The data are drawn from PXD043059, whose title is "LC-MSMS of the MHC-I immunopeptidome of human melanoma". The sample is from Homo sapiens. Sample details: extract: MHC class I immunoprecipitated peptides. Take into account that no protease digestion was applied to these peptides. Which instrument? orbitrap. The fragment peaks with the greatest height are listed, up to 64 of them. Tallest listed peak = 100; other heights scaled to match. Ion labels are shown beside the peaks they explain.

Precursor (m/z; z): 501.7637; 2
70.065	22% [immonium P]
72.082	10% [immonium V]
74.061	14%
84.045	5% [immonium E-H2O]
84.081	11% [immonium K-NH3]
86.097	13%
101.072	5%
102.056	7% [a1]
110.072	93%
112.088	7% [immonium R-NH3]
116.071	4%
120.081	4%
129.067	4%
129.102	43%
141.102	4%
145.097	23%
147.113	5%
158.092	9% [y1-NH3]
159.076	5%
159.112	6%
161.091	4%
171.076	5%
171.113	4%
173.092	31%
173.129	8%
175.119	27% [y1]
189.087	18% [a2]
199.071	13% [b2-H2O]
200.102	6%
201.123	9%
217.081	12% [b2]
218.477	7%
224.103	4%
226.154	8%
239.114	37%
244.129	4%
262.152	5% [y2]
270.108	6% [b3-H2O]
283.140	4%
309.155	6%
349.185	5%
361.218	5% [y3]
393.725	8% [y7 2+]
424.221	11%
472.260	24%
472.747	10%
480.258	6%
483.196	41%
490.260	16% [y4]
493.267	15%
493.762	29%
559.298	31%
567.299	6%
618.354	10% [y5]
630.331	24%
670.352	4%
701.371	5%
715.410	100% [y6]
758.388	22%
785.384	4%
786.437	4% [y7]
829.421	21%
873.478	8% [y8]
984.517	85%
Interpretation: ESAPKEVSR
Confidence: 99%
PTMs: none
Calculated mass: 1001.5142 Da
Precursor error: -1.3 ppm
Bond coverage: 8 of 8
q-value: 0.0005
Source protein: cAMP and cAMP-inhibited cGMP 3',5'-cyclic phosphodiesterase 10A (PDE10A, Q9Y233)
Location: 333-341
Neutral mass: 1001.513 Da